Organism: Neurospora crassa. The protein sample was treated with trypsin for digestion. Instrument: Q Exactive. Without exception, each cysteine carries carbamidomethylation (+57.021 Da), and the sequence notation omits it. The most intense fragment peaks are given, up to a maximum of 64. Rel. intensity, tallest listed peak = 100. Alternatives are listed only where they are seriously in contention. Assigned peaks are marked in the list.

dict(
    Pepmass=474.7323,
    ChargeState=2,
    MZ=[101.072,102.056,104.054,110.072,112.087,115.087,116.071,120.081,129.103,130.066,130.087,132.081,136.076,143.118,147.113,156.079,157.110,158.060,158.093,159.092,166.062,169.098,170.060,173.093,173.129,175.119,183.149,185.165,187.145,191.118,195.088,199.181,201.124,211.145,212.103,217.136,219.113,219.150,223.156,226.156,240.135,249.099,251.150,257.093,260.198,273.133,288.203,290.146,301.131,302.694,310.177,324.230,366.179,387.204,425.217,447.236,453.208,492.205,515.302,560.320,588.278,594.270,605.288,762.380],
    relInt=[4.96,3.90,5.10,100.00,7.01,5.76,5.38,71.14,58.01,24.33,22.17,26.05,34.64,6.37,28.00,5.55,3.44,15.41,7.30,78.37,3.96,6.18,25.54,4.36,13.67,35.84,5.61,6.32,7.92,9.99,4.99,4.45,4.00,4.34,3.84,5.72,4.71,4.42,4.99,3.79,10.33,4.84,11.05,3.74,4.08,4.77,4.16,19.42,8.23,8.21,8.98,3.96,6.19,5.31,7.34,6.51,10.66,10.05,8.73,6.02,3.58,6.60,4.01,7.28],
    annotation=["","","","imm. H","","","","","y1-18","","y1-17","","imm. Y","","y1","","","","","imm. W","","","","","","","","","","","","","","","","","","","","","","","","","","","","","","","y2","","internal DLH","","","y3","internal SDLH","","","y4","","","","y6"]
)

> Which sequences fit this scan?
WSDLHYK
ID confidence: very high
Next best: none in contention

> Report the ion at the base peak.
At m/z 110.072: imm. H, corresponding to the immonium ion of histidine.

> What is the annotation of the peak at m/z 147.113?
The peak at m/z 147.113 is y1: the last residue (K), charge 1+.

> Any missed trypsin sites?
It has none.

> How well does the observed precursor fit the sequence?
The m/z calculates to 474.7323, so the error is -0.1 ppm.